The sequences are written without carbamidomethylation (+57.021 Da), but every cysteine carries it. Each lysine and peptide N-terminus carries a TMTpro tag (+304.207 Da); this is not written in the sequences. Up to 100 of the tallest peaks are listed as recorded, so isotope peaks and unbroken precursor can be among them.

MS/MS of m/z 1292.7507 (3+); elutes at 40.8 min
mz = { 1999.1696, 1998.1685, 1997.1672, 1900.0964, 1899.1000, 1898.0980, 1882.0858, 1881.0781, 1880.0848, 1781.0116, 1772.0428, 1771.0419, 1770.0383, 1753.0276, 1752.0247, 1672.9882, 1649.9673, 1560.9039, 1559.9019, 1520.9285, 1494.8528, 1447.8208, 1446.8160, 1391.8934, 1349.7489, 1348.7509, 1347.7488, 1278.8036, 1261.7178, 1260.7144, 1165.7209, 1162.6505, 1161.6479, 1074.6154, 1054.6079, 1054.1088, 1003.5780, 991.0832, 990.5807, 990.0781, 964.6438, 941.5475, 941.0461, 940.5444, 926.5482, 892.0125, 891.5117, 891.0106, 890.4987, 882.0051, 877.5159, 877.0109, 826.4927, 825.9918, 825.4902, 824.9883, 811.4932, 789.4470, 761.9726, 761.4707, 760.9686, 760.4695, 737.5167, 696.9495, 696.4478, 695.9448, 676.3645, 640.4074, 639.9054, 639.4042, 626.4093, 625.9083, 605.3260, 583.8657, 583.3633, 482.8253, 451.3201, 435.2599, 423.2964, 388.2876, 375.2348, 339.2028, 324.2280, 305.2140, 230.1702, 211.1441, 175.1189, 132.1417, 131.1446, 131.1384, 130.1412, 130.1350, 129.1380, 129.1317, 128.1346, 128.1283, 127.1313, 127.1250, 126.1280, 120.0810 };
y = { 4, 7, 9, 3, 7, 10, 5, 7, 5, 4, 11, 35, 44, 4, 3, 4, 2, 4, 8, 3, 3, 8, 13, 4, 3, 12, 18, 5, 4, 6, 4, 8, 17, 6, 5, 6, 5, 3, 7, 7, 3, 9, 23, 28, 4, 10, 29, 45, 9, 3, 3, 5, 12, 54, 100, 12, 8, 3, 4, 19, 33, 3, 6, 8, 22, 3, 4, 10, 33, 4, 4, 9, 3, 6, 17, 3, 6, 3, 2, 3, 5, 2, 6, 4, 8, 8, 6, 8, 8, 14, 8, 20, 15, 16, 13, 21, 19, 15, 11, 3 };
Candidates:
1. KGGISNILEEMVVQPLLVSVSALTLATETVR (99%)
Modified residues: only the fixed ones
Monoisotopic mass: 3875.2303 Da
Cleavages seen: 25 of 30
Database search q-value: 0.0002
Taxon: Mus musculus
Peak annotations: b10++ (825.4902) | b10++ M+1 (825.9918) | b11++ (891.0106) | y17+ (1770.0383) | y17+ M+1 (1771.0419) | b7++ (639.9054) | b9++ (760.9686) | b11++ M+1 (891.5117) | b12++ (940.5444) | b12++ M+1 (941.0461) | b8++ (696.4478) | tag reporter (128.1283) | tag reporter (130.1350) | b9++ M+1 (761.4707) | tag reporter (127.1313) | y13+ (1347.7488) | y11+ (1161.6479) | b6++ (583.3633) | tag reporter (129.1317) | tag reporter (127.1250) | tag reporter (129.1380) | tag reporter (131.1384) | y14+ (1446.8160) | tag reporter (128.1346) | b10++ M+2 (826.4927) | y13+ M+1 (1348.7509) | y17+ M+2 (1772.0428) | tag reporter (126.1280) | b7++ M+1 (640.4074) | b11++ M+2 (892.0125) | y18+ (1898.0980) | b12++ M+2 (941.5475) | y19+ (1997.1672) | y8+ (890.4987) | y14+ M+1 (1447.8208) | tag reporter (130.1412) | b8++ M+1 (696.9495) | tag reporter (131.1446) | tag reporter (132.1417) | y11+ M+1 (1162.6505) | int(PL) (211.1441) | y15+ (1559.9019) | y18-NH3+ (1881.0781) | y18+ M+1 (1899.1000) | y19+ M+1 (1998.1685) | b13++ (990.0781) | b13++ M+1 (990.5807) | int(PLL) (324.2280) | y12+ (1260.7144) | b14++ (1054.1088) | b6++ M+1 (583.8657) | y1+ (175.1189) | y10+ (1074.6154) | b1+ (737.5167) | y17-NH3++ (877.0109) | b12+ (1880.0848) | y3+ (375.2348) | b7+ (1278.8036) | y9+ (1003.5780) | b14++ M+1 (1054.6079) | y18-NH3+ M+1 (1882.0858) | y6+ (676.3645) | y19+ M+2 (1999.1696) | tag ion (305.2140) | y12+ M+1 (1261.7178) | y16+ (1672.9882) | b6+ (1165.7209) | b9++ M+2 (761.9726) | y15+ M+1 (1560.9039) | b11+ (1781.0116) | b8+ (1391.8934) | a11+ (1753.0276) | y13+ M+2 (1349.7489) | b9+ (1520.9285) | b4++ (482.8253) | b11-H2O++ (882.0051) | y5+ (605.3260) | b13++ M+2 (991.0832) | y17-NH3++ M+1 (877.5159) | b4+ (964.6438) | y7+ (789.4470) | y18+ M+2 (1900.0964) | y17-H2O+ (1752.0247) | b10+ (1649.9673) | int(QPL) (339.2028) | int(PLLV) (423.2964)

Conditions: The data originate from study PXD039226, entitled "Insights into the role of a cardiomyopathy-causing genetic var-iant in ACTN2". Derived from Mus musculus. The study asks how the cardiomyopathy-causing Actn2 p.Met228Thr missense variant affects the developing heart, using homozygous mouse embryos, which die before birth. Ventricles from wild-type and homozygous E15.5 embryos (6 per group) were compared by TMT-labelled quantitative proteomics, multiplexed in a single run. Recorded for this sample: strain: C57BL/6J; material: embryonic heart ventricle; time: embryonic day 15.5; multiplexed genotypes: wild type and homozygous Actn2 p.Met228Thr (6 each). Proteolysis was carried out with trypsin. The instrument was Q Exactive HF.